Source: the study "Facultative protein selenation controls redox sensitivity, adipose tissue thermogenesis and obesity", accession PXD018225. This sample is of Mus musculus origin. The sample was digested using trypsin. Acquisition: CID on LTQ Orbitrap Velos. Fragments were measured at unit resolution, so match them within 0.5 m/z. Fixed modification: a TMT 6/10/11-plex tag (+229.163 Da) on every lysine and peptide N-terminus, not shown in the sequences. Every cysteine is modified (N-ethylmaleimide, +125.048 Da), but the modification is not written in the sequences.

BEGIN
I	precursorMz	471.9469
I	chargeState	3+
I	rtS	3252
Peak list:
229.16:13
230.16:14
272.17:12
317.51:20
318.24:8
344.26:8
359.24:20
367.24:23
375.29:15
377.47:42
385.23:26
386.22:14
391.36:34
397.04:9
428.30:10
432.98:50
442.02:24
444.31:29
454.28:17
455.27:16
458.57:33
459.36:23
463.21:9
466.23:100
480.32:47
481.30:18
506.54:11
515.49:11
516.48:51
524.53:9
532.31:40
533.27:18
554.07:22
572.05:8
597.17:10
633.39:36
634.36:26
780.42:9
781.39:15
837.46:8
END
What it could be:
1) HLPGFTFLPR - 99%
Chemical formula: C66[13C]4H105N16[15N]O14
Theoretical neutral mass: 1412.8131 Da
Mass error: +4.0 ppm
Intensity explained: 56%
Bonds covered: 8 of 9
Protein match: Dolichyl pyrophosphate Man9GlcNAc2 alpha-1,3-glucosyltransferase (Alg6, Q3TAE8)
Measured neutral mass: 1412.819 Da
Order not shown by the fragments: P9-R10
Fragment ions: {"272.17": "y2", "317.51": "y5²⁺ or b4²⁺", "367.24": "b1", "385.23": "y3", "391.36": "b5²⁺", "432.98": "b6-H2O²⁺", "442.02": "b6²⁺", "466.23": "p-H2O³⁺", "480.32": "b2", "481.30": "b2 M+1", "515.49": "b7²⁺ or y9-H2O²⁺", "524.53": "y9²⁺", "532.31": "y4", "533.27": "y4 M+1", "572.05": "b8²⁺", "633.39": "y5", "780.42": "y6", "781.39": "b5", "837.46": "y7"}